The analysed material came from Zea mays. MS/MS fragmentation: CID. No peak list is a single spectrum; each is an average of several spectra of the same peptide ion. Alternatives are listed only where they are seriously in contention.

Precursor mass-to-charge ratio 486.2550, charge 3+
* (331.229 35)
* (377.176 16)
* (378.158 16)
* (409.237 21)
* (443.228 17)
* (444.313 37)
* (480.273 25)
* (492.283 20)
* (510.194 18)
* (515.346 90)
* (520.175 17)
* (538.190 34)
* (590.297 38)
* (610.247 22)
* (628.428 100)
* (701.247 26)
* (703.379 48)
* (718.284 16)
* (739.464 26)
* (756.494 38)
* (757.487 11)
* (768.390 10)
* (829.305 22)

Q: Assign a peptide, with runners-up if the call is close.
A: FETC(+57.02)YQIALAIK (prob. 99%)

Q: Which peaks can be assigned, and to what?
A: 331.23 y(3); 444.31 y(4); 515.35 y(5); 628.43 y(6); 756.49 y(7); 378.16 b(3); 538.19 b(4); 701.25 b(5); 829.31 b(6); 739.46 y(7)-NH3; 520.18 b(4)-H2O; 510.19 a(4); 757.49 y(7) isotope